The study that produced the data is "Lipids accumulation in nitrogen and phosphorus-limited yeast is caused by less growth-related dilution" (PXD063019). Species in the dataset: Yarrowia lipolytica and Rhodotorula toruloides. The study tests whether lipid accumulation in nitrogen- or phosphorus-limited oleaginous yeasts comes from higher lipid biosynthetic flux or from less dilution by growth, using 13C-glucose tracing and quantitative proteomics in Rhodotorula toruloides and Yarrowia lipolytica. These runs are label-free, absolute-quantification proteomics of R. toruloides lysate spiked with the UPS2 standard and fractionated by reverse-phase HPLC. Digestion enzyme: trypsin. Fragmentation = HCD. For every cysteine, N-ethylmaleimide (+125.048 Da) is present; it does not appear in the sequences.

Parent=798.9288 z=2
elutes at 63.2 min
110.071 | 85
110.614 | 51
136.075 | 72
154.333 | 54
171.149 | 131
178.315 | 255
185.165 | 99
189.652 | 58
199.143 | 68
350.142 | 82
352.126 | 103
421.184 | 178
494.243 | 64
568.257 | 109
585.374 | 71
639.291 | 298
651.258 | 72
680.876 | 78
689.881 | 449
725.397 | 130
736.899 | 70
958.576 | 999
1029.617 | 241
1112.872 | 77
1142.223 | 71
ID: FAPDHAPLYPSLIR
Chance of being right: 90%
Modifications: none | Elemental formula: C76H113N19O19 | Calculated mass: 1595.8460 Da | Explained intensity: 68% | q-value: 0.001 | Observed mass: 1595.843 Da | Residues whose order the peaks leave open: P3-H5, P7-Y9, P10-R14
Labelled peaks:
| m/z | ion |
|---|---|
| 958.58 | y8+ |
| 689.88 | y12++ |
| 639.29 | b6+ |
| 1029.62 | y9+ |
| 421.18 | internal-APDH |
| 725.40 | y13++ |
| 568.26 | b5+ |
| 110.07 | immonium H |
| 680.88 | y12-H2O++ |
| 136.08 | immonium Y |
| 585.37 | y5+ |